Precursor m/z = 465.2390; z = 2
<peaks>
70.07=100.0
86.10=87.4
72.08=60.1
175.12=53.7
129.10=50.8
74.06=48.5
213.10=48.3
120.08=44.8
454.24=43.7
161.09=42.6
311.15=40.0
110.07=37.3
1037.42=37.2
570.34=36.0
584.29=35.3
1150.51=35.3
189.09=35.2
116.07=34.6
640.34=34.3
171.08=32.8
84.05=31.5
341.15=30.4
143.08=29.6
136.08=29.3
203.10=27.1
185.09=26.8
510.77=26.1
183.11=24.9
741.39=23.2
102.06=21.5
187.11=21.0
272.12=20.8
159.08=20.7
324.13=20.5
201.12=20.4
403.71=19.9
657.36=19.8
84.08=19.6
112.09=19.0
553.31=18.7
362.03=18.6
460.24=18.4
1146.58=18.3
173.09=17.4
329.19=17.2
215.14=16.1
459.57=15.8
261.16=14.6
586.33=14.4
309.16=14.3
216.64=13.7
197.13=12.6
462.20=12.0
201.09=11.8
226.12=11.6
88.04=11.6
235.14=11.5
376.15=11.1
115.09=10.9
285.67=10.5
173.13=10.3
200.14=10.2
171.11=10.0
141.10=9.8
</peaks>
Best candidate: STTSVIQGH
Assignment confidence: 0.99
Alternatives: none in contention
Modifications: none
Calculated monoisotopic mass: 928.4614 Da
Precursor error: +2.2 ppm
Intensity explained: 36%
Backbone bonds with an ion: 6 of 8
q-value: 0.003
From protein: AT-rich interactive domain-containing protein 2 (ARID2, Q68CP9)
Assignments:
ion	m/z
imm(V)	72.08
imm(T)	74.06
imm(Q-NH3)	84.05
imm(L/I)	86.10
imm(H)	110.07
a2	161.09
b2-H2O	171.08
b2	189.09
y2	213.10
b3-H2O	272.12
y3-NH3	324.13
y3	341.15
y4	454.24
y5	553.31
y6	640.34
y7	741.39

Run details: The sample comes from Homo sapiens. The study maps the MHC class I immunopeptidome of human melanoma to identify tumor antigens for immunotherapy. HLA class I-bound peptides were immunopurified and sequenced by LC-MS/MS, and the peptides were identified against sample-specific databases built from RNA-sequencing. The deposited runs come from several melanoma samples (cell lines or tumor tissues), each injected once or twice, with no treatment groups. Experimental condition: extract: MHC class I immunoprecipitated peptides. The samples were not digested with a protease. The mass spectrometer was orbitrap.